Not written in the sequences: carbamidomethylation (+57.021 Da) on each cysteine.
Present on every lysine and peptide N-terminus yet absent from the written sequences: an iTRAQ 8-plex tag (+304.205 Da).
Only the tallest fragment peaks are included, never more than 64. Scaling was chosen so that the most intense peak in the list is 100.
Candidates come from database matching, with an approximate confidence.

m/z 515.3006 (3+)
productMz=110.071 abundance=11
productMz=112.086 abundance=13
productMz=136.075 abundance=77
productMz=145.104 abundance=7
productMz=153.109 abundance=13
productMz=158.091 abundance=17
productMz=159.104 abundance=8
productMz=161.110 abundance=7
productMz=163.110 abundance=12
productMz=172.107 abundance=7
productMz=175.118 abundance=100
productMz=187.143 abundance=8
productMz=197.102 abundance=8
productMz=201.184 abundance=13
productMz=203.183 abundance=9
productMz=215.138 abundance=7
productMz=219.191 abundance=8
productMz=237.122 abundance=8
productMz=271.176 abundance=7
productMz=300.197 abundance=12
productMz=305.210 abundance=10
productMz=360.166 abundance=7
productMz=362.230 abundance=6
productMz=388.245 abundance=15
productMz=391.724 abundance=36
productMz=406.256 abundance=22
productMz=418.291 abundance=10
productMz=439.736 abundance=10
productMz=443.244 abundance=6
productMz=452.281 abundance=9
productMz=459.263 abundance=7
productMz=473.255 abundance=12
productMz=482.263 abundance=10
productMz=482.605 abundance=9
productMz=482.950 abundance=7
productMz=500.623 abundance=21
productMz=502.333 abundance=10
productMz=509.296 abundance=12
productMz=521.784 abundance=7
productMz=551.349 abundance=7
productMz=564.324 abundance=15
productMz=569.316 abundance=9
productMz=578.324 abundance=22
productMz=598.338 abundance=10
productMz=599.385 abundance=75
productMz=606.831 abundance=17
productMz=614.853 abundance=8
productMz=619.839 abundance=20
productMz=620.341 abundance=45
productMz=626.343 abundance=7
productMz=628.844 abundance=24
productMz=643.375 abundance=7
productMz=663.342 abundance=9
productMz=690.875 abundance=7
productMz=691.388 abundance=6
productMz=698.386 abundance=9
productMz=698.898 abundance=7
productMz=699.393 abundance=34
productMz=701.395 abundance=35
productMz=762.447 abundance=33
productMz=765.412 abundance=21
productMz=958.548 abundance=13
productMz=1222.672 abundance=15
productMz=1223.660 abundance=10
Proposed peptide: TYGRYPLTIR (99%)
Formula: C64[13C]7H114N19[15N]O18
Calculated mass: 1542.8825 Da
Precursor mass error: -1.6 ppm
Share of listed intensity explained: 59%
Bonds covered: 9 of 9
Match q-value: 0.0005
Taxon: Phaeodactylum tricornutum
Observed mass: 1542.880 Da
Annotation:
y1 175.118
y4 502.333
y5 599.385
y5^2+ 300.197
y6 762.447
b1 406.256
b2 569.316
b3 626.343
b4^2+ 391.724
b5^2+ 473.255
b6^2+ 521.784
b7^2+ 578.324
b8^2+ 628.844
y1-NH3 158.091
y2-NH3 271.176
y8-NH3 958.548
b4-NH3 765.412
b8-H2O^2+ 619.839
b8-NH3^2+ 620.341
parent-H2O^3+ 509.296
internal LT-CO 187.143
internal LT 215.138
R-NH3 immonium 112.086
Y immonium 136.075
intact tag 305.210

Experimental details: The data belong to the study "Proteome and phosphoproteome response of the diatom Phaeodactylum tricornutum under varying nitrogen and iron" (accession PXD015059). Derived from Phaeodactylum tricornutum. The sample: material: cells. Proteolysis was carried out with trypsin. These spectra were measured on LTQ Orbitrap Velos.